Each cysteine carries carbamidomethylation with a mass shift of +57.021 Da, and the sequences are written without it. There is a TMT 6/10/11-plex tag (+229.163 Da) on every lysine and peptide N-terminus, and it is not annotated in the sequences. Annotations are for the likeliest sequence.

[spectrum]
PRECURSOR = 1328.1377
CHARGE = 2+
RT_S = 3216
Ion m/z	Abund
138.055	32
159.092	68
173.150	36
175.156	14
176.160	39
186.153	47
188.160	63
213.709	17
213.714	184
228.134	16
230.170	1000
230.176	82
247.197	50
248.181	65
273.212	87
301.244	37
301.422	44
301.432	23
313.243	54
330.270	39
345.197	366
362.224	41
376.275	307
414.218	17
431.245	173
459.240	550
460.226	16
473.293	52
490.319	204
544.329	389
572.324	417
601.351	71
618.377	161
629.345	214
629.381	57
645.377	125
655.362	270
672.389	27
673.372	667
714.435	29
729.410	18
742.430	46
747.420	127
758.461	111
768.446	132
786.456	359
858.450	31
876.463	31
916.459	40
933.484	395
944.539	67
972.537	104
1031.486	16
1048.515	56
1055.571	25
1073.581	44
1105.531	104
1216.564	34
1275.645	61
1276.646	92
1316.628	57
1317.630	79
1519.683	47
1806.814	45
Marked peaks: 376.28 = y1+ +K | 490.32 = y2+ +N | 618.38 = y3+ +Q | 747.42 = y4+ +E | 876.46 = y5+ +E | 933.48 = y6+ +G | 1048.52 = y7+ +D | 1105.53 = y8+ +G | 345.20 = b1+ +D | 459.24 = b2+ +N | 572.32 = b3+ +L | 673.37 = b4+ +T | 786.46 = b5+ +L | 972.54 = b6+ +W | 1073.58 = b7+ +T | 1275.65 = b9+ +SD | 473.29 = y2-NH3+ | 601.35 = y3-NH3+ | 729.41 = y4-H2O+ | 858.45 = y5-H2O+ | 916.46 = y6-NH3+ | 1031.49 = y7-NH3+ | 1216.56 = y9-NH3+ | 1316.63 = y10-CH4SO+ | 655.36 = b4-H2O+ | 768.45 = b5-H2O+ | 1055.57 = b7-H2O+ | 431.25 = a2+ | 544.33 = a3+ | 645.38 = a4+ | 758.46 = a5+ | 944.54 = a6+ | 228.13 = int. NL | 159.09 = imm(W) | 230.17 = cleaved tag | 1276.65 = b9+ M+1 | 1317.63 = y10-CH4SO+ M+1
Best hit: DNLTLWTSDM[Oxidation]QGDGEEQNK
Est. probability: 99%
Also possible: nothing close
Monoisotopic mass: 2654.2536 Da
Precursor error: +2.7 ppm
Intensity explained: 82%
Bonds covered: 16 of 18
Source protein: 14-3-3 protein epsilon (Ywhae, P62259)
Taxon: Mus musculus
Measured neutral mass: 2654.261 Da

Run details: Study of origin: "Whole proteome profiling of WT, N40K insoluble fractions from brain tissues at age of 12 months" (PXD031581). The material is from Mus musculus. Sample conditions: run type: fraction series; material: hippocampus; time: 12 months of age; extract: RIPA-insoluble fraction (8 M urea, 2% SDS); tmt mix: wild type and N40K transgenic; fraction: 36. Digested with trypsin. MS2 spectra: HCD, acquired on Q Exactive HF.